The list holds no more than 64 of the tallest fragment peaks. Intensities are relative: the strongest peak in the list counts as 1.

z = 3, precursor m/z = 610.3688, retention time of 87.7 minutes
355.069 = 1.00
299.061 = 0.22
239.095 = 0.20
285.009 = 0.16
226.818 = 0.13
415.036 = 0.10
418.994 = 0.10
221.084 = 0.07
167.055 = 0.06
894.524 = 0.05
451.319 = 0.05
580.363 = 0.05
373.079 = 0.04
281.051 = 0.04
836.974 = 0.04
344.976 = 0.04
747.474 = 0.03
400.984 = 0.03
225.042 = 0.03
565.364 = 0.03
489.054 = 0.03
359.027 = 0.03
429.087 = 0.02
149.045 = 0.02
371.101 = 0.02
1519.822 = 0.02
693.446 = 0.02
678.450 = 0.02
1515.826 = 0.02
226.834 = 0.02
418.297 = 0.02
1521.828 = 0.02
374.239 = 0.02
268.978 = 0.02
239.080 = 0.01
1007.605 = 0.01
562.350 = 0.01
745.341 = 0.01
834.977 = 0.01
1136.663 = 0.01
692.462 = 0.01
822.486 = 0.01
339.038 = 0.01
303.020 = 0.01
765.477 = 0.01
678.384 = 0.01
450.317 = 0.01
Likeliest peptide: [+304.2071]-IFISELELEK[+304.2071]
Posterior probability: 90%
PTMs: a TMTpro tag on the N-terminus and a TMTpro tag on K10 | Elemental formula: C73[13C]14H143N13[15N]4O24 | Monoisotopic mass: 1828.0843 Da | Error: +0.1 ppm | Bonds covered: 9 of 9 | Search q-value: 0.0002 | Source protein: 2-oxoadipate dioxygenase/decarboxylase (Bd2420, Q6MKH3) | Organism: Bdellovibrio bacteriovorus | Neutral mass: 1828.085 Da
What each peak is: {"418.30": "b1", "451.32": "y1", "562.35": "y2-H2O", "565.36": "b2", "580.36": "y2", "678.45": "b3", "693.45": "y3", "747.47": "b4-H2O", "765.48": "b4", "822.49": "y4", "894.52": "b5", "1007.61": "b6", "1136.66": "b7"}

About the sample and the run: The sample was taken from Bdellovibrio bacteriovorus HD100. The proteins were cleaved with trypsin. Data were collected on Orbitrap Fusion Lumos.